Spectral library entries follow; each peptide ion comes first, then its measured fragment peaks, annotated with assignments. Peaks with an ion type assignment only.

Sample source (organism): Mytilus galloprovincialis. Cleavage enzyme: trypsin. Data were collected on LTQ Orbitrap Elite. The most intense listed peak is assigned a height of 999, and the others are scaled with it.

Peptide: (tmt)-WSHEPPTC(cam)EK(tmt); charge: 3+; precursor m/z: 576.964
BEGIN PEAKS
[102.055] 133 <immonium E>
[110.071] 356 <immonium H>
[230.170] 999 <whole tag>
[376.275] 709 <y1>
[416.251] 195 <b1>
[475.285] 112 <a2>
[503.281] 652 <b2>
[505.317] 271 <y2>
[612.345] 203 <a3>
[622.330] 112 <b3-H2O>
[640.340] 352 <b3>
[665.347] 545 <y3>
[741.389] 316 <a4>
[766.395] 542 <y4>
[769.378] 453 <b4>
[863.447] 811 <y5>
[960.495] 123 <y6>
END PEAKS
Confidence: 0.99